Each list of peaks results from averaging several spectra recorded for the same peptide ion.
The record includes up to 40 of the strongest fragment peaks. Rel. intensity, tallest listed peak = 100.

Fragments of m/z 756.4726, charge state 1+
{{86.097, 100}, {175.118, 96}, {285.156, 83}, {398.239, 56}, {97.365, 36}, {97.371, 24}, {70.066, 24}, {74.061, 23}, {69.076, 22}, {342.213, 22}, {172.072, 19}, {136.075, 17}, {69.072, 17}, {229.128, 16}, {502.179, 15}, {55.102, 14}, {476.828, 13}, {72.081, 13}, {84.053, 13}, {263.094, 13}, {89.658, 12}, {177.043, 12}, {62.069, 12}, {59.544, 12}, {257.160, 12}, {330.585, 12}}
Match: NGLLLAR
Est. probability: 95%
Also possible: none close
Modified residues: none | Theoretical neutral mass: 755.4654 Da | Bonds covered: 4 of 6 | Organism: Escherichia coli | Residues whose order the peaks leave open: N1-G2, L5-A6
Marked peaks: {"immonium L/I": 86.10, "y1": 175.12, "b3": 285.16, "b4": 398.24, "b2": 172.07, "a3": 257.16}

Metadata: Source species: Escherichia coli. The peptide ions were fragmented by HCD.